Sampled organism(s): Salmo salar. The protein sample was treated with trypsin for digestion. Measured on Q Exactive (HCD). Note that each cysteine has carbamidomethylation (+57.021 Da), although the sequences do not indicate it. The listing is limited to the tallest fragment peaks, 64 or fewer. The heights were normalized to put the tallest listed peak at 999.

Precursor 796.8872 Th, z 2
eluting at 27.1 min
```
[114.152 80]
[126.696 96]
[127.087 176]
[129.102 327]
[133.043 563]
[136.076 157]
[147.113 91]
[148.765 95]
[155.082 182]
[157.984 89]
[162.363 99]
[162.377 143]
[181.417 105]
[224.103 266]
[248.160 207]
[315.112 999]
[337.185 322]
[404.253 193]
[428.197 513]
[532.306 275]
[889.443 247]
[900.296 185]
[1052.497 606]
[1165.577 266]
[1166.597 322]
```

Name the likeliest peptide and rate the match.
GPCIIYNQDQGVTK (prob. 99%)

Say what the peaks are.
147.11 [y(1) +K]; 248.16 [y(2) +T]; 404.25 [y(4) +GV]; 532.31 [y(5) +Q]; 889.44 [y(8) +NQD]; 1052.50 [y(9) +Y]; 1165.58 [y(10) +I]; 155.08 [b(2) +GP]; 315.11 [b(3) +C]; 428.20 [b(4) +I]; 129.10 [y(1)-H2O]; 127.09 [a(2)]; 133.04 [immonium C(cam)]; 136.08 [immonium Y]

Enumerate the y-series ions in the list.
y1, y2, y4, y5, y8, y9 and y10.

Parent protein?
Ribosomal protein L4-b (rpl-4b, B5DGC4), residues 206 to 219; number of other genes with the same peptide: 2.